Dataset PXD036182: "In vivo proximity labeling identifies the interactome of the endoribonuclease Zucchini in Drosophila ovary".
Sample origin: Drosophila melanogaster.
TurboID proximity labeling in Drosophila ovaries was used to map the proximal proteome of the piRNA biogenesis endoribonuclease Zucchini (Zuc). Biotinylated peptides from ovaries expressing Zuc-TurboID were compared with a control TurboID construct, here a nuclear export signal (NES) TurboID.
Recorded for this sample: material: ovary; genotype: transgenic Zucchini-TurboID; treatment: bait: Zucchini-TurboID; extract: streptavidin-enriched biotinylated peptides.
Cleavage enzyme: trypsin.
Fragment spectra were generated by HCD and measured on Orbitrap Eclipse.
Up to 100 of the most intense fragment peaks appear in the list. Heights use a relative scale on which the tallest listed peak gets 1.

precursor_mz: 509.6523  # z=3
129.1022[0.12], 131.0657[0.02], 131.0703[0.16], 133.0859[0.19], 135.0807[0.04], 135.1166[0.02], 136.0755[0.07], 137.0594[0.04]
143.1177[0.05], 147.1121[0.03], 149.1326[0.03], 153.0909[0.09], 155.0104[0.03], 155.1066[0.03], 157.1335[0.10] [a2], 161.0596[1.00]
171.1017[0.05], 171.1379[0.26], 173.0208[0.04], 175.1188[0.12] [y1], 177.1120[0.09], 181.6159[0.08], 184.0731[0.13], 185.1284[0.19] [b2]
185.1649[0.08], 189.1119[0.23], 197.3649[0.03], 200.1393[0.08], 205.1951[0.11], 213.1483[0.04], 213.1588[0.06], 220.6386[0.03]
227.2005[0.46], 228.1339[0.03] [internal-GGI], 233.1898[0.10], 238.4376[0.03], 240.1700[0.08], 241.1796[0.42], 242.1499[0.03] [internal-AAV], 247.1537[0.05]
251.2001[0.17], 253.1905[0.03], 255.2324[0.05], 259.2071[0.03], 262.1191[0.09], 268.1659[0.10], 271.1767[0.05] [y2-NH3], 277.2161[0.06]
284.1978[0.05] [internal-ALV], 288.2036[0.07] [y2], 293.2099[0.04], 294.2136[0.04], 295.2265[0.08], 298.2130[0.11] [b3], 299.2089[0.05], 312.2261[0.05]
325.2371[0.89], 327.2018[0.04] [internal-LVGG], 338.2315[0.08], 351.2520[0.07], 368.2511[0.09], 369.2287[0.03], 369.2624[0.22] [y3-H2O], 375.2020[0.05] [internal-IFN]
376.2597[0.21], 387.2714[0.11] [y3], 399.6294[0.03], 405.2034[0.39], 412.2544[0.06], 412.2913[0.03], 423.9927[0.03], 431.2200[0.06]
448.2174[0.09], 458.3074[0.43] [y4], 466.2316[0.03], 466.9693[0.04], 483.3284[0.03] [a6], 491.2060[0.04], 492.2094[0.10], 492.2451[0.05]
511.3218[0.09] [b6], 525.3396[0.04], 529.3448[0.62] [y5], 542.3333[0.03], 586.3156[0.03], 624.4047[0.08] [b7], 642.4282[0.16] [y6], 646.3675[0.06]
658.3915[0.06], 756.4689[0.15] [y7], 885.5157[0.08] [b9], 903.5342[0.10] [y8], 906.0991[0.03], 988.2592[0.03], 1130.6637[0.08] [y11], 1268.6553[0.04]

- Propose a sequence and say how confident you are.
  LALVGGIFNLAAVLR
Reliability: near certain
Next best: nothing close

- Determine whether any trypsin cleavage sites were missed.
  Count: 0.

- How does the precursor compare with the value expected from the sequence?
  Theory gives m/z 509.6521; the error is then +0.4 ppm.